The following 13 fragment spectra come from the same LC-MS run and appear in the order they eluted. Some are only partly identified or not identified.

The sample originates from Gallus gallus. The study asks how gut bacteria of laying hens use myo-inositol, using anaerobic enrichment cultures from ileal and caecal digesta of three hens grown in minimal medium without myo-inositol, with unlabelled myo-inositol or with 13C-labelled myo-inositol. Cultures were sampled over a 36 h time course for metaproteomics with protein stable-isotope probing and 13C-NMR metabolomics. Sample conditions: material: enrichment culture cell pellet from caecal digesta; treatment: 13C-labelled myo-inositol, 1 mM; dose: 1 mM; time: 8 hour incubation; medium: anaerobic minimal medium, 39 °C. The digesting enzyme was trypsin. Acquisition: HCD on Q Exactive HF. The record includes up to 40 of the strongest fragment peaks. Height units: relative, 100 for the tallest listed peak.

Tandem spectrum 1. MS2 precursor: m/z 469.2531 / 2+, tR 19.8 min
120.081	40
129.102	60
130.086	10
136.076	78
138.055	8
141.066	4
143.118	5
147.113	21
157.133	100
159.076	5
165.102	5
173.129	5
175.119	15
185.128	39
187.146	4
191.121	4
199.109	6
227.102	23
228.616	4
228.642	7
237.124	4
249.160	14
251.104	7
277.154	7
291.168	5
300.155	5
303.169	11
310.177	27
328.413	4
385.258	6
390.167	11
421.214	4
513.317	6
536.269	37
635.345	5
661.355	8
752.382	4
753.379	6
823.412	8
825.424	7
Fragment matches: -
Proposed sequence: no confident match
Measured neutral mass: 936.492 Da

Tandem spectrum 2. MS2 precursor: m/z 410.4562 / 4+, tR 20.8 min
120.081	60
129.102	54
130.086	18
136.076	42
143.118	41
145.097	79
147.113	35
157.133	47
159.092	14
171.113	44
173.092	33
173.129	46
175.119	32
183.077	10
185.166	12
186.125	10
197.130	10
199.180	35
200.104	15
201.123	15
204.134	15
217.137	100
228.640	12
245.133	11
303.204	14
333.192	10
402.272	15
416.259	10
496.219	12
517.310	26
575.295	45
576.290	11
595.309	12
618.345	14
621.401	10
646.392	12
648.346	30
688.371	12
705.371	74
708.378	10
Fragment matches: -
Proposed sequence: no peptide assigned
Measured neutral mass: 1637.796 Da

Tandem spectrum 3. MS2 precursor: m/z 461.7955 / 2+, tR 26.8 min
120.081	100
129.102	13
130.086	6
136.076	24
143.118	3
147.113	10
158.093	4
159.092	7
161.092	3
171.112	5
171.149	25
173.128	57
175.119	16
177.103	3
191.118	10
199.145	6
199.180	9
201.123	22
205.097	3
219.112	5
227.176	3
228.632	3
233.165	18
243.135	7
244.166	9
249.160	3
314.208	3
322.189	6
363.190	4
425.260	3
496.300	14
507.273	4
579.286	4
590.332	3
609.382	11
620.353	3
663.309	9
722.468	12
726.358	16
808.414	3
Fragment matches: 158.093 y1-17, 173.128 a2, 175.119 y1, 201.123 b2, 314.208 b3, 322.189 internal IAH, 496.300 y4, 609.382 y5, 722.468 y6
Proposed sequence: TVLLIAHR
Assignment confidence: 0.25
Close rivals: TVLIIAHR (confidence 0.20); TVIIIAHR (confidence 0.20)
Measured neutral mass: 921.576 Da

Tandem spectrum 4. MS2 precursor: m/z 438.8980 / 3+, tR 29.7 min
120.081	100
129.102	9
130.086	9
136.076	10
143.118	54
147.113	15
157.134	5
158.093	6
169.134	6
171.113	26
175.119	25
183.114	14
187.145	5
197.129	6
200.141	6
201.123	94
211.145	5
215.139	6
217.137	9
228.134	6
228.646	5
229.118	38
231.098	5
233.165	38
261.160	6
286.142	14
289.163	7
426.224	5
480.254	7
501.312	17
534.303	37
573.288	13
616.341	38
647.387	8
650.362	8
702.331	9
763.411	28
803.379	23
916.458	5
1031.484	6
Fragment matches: -
Proposed sequence: no reliable match
Measured neutral mass: 1313.672 Da

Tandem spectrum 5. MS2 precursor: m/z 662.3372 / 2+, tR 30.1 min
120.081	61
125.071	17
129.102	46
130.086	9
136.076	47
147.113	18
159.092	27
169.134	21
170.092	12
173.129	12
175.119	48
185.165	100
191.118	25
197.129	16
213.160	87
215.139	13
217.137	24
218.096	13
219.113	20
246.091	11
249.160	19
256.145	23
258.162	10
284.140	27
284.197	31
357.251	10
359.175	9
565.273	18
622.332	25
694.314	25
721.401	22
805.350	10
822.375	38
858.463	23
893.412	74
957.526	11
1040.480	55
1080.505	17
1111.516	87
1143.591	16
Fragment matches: -
Proposed sequence: no confident match
Measured neutral mass: 1322.660 Da

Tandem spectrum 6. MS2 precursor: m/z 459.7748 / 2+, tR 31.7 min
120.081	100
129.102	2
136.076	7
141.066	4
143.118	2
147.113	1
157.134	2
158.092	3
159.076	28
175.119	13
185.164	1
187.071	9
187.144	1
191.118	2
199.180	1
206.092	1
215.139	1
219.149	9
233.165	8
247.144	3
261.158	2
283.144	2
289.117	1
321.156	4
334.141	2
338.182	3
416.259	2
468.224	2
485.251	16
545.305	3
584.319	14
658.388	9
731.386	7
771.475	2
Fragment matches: 120.081 immonium F, 158.092 y1-17, 175.119 y1, 233.165 a2, 261.158 b2, 416.259 y3, 545.305 y4, 658.388 y5, 771.475 y6
Proposed sequence: FLLEQIR
Assignment confidence: 0.90
Formula: C43H71N11O11 | Measured neutral mass: 917.535 Da | Order not fixed by the main ion series: Q5-I6
Looks chimeric with: DAFVFYR (2+), giving 187.071 b2, 334.141 b3, 338.182 y2, 485.251 y3, 584.319 y4, 731.386 y5

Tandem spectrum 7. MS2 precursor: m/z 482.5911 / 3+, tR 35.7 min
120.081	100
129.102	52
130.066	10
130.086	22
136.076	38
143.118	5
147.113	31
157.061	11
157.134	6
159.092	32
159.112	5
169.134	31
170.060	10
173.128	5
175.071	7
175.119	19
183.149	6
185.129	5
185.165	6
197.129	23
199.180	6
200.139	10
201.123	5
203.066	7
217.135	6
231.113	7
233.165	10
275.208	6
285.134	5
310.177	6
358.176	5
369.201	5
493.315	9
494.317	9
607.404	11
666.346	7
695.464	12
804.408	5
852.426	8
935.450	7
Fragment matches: -
Proposed sequence: no peptide assigned
Measured neutral mass: 1444.751 Da

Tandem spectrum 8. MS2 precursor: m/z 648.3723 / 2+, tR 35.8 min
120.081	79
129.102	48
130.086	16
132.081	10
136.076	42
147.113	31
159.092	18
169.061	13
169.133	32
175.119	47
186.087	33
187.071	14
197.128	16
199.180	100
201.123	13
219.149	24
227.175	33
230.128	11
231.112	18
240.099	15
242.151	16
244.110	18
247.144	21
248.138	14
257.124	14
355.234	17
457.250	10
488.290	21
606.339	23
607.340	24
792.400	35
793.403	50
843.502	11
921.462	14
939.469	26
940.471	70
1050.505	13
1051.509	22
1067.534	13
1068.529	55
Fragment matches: -
Proposed sequence: no confident match
Measured neutral mass: 1294.730 Da
A peptide near this m/z would explain some peaks: IIQFGEGNFLR (2+), giving 175.119 y1, 227.175 b2, 355.234 b3, 606.339 y5, 792.400 y7, 939.469 y8, 1067.534 y9

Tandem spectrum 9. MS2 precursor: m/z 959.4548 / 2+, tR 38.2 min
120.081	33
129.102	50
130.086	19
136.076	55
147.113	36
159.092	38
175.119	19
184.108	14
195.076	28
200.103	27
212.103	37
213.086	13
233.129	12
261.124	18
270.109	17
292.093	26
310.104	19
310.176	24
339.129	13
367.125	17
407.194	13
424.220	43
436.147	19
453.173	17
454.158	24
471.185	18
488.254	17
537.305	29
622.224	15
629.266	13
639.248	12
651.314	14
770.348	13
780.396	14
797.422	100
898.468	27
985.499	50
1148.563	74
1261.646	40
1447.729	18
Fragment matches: -
Proposed sequence: unidentified
Measured neutral mass: 1916.895 Da

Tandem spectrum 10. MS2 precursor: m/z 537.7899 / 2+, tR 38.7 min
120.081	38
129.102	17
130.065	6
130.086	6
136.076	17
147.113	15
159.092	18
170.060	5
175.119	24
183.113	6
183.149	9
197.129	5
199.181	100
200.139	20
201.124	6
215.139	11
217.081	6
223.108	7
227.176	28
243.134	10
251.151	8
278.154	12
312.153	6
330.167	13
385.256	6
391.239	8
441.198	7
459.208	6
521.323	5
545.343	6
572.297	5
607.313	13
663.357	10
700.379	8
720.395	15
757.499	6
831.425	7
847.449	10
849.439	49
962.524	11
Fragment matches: 120.081 immonium F, 159.092 immonium W, 175.119 y1, 200.139 a2, 385.256 y3, 700.379 y5, 847.449 y6
Proposed sequence: NLFWEPLR
Assignment confidence: 0.70
Measured neutral mass: 1073.565 Da
Looks chimeric with: LLELSELMK (2+), giving 147.113 y1, 227.176 b2, 278.154 y2, 391.239 y3, 607.313 y5, 720.395 y6, 849.439 y7, 962.524 y8

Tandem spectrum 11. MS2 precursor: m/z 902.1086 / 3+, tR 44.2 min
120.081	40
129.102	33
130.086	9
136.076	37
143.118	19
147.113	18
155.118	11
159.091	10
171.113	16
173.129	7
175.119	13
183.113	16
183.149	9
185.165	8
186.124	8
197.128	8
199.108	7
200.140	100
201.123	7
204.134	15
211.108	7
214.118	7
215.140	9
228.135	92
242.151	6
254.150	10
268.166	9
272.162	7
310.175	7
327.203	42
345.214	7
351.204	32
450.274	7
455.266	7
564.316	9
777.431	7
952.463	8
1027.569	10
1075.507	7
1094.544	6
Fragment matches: -
Proposed sequence: not identified
Measured neutral mass: 2703.304 Da
A peptide near this m/z would explain some peaks: NLVQVMDGYFDQGAHHLNVNVFGK (3+), giving 147.113 y1, 204.134 y2, 228.135 b2, 327.203 b3, 351.204 y3, 450.274 y4, 564.316 y5, 777.431 y7, 1027.569 y9

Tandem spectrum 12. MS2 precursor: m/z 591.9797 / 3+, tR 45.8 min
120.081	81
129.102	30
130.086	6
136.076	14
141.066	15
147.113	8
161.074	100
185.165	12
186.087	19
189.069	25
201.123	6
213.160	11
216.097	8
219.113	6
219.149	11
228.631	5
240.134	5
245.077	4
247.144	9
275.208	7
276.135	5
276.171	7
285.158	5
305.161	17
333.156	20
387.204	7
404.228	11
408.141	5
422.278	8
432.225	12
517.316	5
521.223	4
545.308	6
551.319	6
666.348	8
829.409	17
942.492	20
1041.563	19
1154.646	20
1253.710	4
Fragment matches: 120.081 immonium F, 129.102 y1-18, 130.086 y1-17, 136.076 immonium Y, 147.113 y1, 161.074 a2, 185.165 internal VL-28, 186.087 internal GGA, 189.069 b2, 213.160 internal VL, 219.113 internal AF, 219.149 internal FV-28, 245.077 internal DE, 247.144 internal FV, 275.208 y2, 276.135 internal GAF, 276.171 internal FK, 333.156 internal GGAF, 408.141 internal YDE, 422.278 y3, 521.223 b6, 551.319 y4, 666.348 y5, 829.409 y6, 942.492 y7, 1041.563 y8, 1154.646 y9, 1253.710 y10
Proposed sequence: GMGGAFVLVLYDEFKK
Assignment confidence: 0.99
Formula: C84H128N18O22S | Measured neutral mass: 1772.917 Da | Order not fixed by the main ion series: G1-M2, G3-F6

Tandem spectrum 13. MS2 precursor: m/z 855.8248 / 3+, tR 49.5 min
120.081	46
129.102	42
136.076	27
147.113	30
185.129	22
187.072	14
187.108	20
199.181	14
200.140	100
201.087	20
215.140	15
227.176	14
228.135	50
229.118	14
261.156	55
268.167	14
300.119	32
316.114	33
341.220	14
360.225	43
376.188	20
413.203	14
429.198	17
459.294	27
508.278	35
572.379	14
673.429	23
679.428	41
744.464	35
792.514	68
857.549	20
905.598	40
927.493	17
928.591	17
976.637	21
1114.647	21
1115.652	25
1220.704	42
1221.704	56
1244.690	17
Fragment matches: -
Proposed sequence: not identified
Measured neutral mass: 2564.453 Da